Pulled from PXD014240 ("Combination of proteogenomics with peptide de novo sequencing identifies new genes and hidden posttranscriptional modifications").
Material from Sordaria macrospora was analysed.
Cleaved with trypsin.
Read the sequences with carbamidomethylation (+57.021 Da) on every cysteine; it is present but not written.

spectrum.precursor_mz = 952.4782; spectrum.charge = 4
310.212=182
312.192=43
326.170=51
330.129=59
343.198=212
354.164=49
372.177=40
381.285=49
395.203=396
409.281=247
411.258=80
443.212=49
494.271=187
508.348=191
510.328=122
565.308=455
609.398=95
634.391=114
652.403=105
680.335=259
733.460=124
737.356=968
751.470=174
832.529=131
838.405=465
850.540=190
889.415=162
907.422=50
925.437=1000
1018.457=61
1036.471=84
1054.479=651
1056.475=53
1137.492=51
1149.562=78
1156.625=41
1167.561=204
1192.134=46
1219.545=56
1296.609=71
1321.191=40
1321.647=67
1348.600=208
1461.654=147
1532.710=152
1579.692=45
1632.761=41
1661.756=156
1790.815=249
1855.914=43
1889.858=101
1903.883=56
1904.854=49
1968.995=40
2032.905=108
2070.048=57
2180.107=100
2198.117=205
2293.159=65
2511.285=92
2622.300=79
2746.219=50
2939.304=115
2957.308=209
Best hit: LQTPLVVVPNPTLMDNHQAELAEELESTGDAVYGR
Confidence: good
Modifications: none | Molecular formula: C165H264N44O57S | Theoretical neutral mass: 3805.8833 Da | Intensity explained: 73% | Bond coverage: 15 of 34 | Taxon: Sordaria macrospora
Fragment annotation: 310.212 internal-PLV, 312.192 internal-TPL, 326.170 b3-NH3, 330.129 internal-AEE, 343.198 b3, 354.164 internal-EEL-H2O, 372.177 internal-EEL, 395.203 y3, 409.281 internal-PLVV, 411.258 internal-TPLV, 443.212 internal-ELAE, 494.271 y4, 508.348 internal-PLVVV, 565.308 y5, 634.391 b6-H2O, 652.403 b6, 680.335 y6, 733.460 b7-H2O, 737.356 y7, 751.470 b7, 832.529 b8-H2O, 838.405 y8, 850.540 b8, 907.422 y9-H2O, 925.437 y9, 1036.471 y10-H2O, 1054.479 y10, 1149.562 y11-H2O, 1167.561 y11, 1296.609 y12, 2180.107 b20-H2O, 2198.117 b20, 2511.285 b23, 2622.300 b24-H2O